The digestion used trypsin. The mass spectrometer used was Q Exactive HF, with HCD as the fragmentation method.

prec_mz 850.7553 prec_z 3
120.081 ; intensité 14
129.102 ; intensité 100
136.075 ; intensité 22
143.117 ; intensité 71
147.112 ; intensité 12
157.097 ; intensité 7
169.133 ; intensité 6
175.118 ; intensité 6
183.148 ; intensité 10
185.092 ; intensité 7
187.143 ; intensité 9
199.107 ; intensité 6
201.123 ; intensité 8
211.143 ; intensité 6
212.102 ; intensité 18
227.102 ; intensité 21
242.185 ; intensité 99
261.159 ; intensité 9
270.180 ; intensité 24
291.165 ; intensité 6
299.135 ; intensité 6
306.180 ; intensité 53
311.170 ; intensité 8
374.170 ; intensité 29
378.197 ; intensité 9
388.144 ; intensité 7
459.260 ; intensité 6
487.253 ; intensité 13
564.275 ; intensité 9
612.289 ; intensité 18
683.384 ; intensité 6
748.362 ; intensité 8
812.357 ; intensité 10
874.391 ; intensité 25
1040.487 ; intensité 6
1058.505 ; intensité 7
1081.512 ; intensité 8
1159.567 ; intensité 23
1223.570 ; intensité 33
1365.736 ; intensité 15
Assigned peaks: 120.08 [imm F], 129.10 [a1], 147.11 [y1], 157.10 [b1], 183.15 [int LP-28], 185.09 [int PS], 199.11 [int PE-28], 211.14 [int LP], 227.10 [int PE], 242.19 [a2], 261.16 [int FL], 270.18 [b2], 291.17 [y3], 299.14 [int PSN], 374.17 [int PEF], 378.20 [y4], 487.25 [int LPEF], 564.28 [y5], 612.29 [y11^2], 748.36 [y7-64], 812.36 [y7], 1159.57 [y11-64], 1223.57 [y11]
Best hit: [Carbamidomethyl]-VLPEFLGGSADLAPSNLTM[Oxidation]WSGSK
Assignment confidence: very low
Measured neutral mass: 2549.244 Da